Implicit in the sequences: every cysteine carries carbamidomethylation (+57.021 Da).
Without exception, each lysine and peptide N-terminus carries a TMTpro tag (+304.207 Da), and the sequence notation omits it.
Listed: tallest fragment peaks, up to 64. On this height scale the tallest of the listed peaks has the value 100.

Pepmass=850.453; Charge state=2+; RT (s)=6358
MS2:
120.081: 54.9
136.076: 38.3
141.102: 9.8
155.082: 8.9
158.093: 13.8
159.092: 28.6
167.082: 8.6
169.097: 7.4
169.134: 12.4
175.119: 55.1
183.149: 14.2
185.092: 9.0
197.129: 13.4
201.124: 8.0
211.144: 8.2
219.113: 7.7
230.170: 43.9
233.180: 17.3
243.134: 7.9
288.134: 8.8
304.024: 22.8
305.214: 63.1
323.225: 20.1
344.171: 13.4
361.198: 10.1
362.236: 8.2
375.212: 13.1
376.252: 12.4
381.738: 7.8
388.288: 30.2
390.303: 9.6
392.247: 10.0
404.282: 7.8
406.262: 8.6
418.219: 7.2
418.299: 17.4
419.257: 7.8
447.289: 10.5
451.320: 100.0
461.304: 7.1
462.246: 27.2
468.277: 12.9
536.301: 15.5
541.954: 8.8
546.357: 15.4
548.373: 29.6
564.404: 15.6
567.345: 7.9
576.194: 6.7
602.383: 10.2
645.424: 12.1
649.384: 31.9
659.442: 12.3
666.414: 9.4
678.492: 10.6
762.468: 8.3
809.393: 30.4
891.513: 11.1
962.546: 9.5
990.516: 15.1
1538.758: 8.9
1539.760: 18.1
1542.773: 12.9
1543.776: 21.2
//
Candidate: GSSLIEAFETWR (prob. 99%)
Explained intensity: 34%; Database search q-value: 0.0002; From protein: Dihydropyrimidinase (Dpys, Q63150); Taxon: Rattus norvegicus; Precursor neutral mass: 1698.891 Da; Residues whose order the peaks leave open: F8-E9
Annotation:
175.119  y1
361.198  y2
462.246  y3
809.393  y6
362.236  b1
536.301  b3
649.384  b4
762.468  b5
891.513  b6
962.546  b7
158.093  y1-NH3
344.171  y2-NH3
120.081  F immonium
159.092  W immonium
305.214  cleaved tag

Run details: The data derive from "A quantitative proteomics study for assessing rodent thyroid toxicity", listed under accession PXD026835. The sample was taken from Rattus norvegicus. Experimental condition: strain: Wistar (RjHan:WI), male; material: liver; fraction: 1. Protein cleavage by trypsin. How were the spectra acquired? On Q Exactive HF, using HCD.